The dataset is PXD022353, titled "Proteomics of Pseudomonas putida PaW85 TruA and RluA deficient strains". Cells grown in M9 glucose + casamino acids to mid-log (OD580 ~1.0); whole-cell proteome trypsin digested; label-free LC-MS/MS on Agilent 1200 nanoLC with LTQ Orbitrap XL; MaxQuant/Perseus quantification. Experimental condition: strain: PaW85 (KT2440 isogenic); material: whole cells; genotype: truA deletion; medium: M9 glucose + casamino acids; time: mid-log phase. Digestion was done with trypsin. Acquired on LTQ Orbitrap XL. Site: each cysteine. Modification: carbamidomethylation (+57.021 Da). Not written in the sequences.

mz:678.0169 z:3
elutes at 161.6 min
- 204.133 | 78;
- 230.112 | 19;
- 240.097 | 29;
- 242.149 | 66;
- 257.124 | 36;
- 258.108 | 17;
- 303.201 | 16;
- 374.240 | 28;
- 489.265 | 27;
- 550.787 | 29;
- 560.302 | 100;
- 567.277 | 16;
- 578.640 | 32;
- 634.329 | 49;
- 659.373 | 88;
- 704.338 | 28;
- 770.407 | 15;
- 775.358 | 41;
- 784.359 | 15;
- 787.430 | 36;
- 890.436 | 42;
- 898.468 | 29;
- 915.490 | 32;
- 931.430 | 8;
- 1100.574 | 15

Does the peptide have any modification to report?
None.

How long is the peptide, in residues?
Residue count: 18.

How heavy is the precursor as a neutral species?
Result 2031.029 Da; calc: (m/z − 1.00728) × 3.

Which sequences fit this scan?
LQQEFELTQQQVADAVGK 0.99

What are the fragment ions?
560.302 = y6, 659.373 = y7, 204.133 = y2, 242.149 = b2, 775.358 = b6, 787.430 = y8, 257.124 = int QQ, 915.490 = y9, 240.097 = int QE-H2O, 898.468 = y9-NH3, 374.240 = y4, 489.265 = y5, 230.112 = int TQ, 258.108 = int QE, 303.201 = y3, 770.407 = y8-NH3

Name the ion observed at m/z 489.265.
m/z 489.265, ion y5, the last 5 residues (DAVGK), charge 1+.

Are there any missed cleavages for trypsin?
There are none.

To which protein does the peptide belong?
Probable chromosome-partitioning protein ParB (parB, P0A151), residues 144 to 161.

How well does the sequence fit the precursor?
The expected m/z is 678.0164, making the error +0.8 ppm.